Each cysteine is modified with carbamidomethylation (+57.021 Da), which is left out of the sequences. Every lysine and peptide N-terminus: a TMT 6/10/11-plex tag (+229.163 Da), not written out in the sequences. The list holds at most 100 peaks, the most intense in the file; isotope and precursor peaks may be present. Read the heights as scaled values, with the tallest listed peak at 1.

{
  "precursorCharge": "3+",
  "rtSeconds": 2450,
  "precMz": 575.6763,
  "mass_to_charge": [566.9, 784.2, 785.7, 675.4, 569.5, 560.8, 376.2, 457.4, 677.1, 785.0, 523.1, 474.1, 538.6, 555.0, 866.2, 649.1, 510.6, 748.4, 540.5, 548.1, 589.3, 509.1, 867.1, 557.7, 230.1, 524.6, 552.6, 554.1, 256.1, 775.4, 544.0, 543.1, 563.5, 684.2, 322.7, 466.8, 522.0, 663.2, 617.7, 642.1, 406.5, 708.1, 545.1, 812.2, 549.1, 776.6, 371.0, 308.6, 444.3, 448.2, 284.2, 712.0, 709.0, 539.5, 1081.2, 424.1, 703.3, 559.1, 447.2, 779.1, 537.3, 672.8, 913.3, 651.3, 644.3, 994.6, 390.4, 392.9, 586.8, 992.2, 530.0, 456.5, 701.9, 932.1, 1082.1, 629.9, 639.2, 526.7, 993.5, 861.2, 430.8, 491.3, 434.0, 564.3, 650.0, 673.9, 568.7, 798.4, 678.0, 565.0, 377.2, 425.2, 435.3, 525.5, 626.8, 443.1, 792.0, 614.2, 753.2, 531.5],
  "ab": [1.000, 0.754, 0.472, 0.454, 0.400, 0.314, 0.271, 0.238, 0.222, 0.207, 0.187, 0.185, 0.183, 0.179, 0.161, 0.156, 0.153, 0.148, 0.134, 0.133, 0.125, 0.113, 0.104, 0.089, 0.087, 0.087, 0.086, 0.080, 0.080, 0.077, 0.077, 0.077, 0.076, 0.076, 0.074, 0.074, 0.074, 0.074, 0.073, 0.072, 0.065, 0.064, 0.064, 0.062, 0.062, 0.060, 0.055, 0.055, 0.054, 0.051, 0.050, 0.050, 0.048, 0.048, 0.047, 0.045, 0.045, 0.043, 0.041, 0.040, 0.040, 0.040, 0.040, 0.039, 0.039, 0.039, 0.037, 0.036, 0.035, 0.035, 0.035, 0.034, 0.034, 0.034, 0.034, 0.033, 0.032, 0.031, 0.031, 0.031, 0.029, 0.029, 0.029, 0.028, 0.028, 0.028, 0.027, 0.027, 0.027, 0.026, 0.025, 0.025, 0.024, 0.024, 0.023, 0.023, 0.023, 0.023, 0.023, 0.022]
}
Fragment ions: y1 +K = 376.2 | y2 +D = 491.3 | y3 +G = 548.1 | y4 +T = 649.1 | b2 +GK = 644.3 | b6^2+ = 538.6 | b7^2+ +T = 589.3 | b9^2+ +GD = 675.4 | y2-NH3 = 474.1 | b5^2+ or y6^2+ = 457.4 | precursor-H2O^3+ = 569.5 | y1 iso1 = 377.2 | y3 iso1 = 549.1 | y4 iso1 = 650.0
Likeliest peptide: GKPATYTGDK (0.99)
Monoisotopic mass: 1724.0077 Da
Mass error: -0.4 ppm
Bond coverage: 5 of 9
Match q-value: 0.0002
Protein match: InaF motif containing 2 (Inafm2, A0A1L1STD6)
Location: 12-21

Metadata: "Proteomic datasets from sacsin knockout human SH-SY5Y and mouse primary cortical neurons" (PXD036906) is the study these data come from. This one is from Mus musculus. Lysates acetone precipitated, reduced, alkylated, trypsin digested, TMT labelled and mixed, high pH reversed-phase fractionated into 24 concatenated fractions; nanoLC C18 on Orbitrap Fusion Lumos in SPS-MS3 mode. Protein digestion was performed with trypsin. The peptide ions were fragmented by CID. Low-resolution MS/MS; allow 0.5 m/z on fragment masses.